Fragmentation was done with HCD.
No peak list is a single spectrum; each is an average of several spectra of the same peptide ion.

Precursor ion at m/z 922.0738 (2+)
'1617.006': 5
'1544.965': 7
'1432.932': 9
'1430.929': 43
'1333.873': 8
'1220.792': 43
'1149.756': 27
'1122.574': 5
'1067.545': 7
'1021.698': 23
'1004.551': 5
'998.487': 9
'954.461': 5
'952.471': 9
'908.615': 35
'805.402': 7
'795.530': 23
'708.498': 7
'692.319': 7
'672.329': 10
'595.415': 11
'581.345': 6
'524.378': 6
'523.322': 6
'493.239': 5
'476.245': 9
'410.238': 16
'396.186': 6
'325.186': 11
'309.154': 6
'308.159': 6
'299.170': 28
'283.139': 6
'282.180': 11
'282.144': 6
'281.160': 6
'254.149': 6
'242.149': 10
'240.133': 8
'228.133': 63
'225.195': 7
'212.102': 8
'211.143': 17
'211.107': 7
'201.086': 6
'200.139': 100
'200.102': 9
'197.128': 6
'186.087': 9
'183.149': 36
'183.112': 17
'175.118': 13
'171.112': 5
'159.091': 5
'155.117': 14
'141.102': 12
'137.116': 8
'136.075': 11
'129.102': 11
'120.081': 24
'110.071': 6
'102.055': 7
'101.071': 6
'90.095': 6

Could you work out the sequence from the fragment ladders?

The precursor at m/z 922.0738, charge 2+, has a neutral mass of 1842.133 Da.

Series: y; read from: C-terminus; start: water plus a proton (19.018):
y? 524.378: +505.360 = a gap of unknown composition
y? 595.415: +71.037 = A
y? 708.498: +113.083 = L/I
y? 795.530: +87.032 = S
y? 908.615: +113.085 = L/I
y? 1021.698: +113.083 = L/I
y? 1149.756: +128.058 = Q
y? 1220.792: +71.036 = A
y? 1333.873: +113.081 = L/I
y? 1430.929: +97.056 = P
y? 1544.965: +114.036 = N
Taking the last y ion from MH+ leaves 298.18 = a gap of unknown composition

For the b series, read from the N-terminus and start from a proton (1.007):
b2 228.133: +227.126 = a gap that fits A + R, or L/I + N, or Q + V (order open)
b3 299.170: +71.037 = A

Combined: {227.126}ANPLAQLLSLA{505.360}. These steps give only the mass of each gap. Leu and Ile weigh the same, so both are written L.

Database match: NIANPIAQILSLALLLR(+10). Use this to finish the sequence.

227.126 Da is NI, whose residues add up to 227.127.
505.360 Da is LLLR(+10), whose residues add up to 505.362.
Peptide mass: 1842.133 Da (calculated).

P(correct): 99%
Fragment assignments: 524.38 (y4) | 595.42 (y5 +A) | 708.50 (y6 +L) | 795.53 (y7 +S) | 908.62 (y8 +L) | 1021.70 (y9 +I) | 1149.76 (y10 +Q) | 1220.79 (y11 +A) | 1333.87 (y12 +I) | 1430.93 (y13 +P) | 1544.97 (y14 +N) | 228.13 (b2 +NI) | 299.17 (b3 +A) | 211.11 (b2-NH3) | 281.16 (b3-H2O) | 282.14 (b3-NH3) | 396.19 (b4-NH3) | 493.24 (b5-NH3) | 200.14 (a2) | 183.15 (int PI-CO) | 186.09 (int AN) | 200.10 (int AQ) | 211.14 (int PI) | 212.10 (int NP) | 242.15 (int QI) | 282.18 (int PIA) | 283.14 (int ANP) | 325.19 (int NPI) | 410.24 (int PIAQ) | 523.32 (int PIAQI) | 101.07 (Q immonium)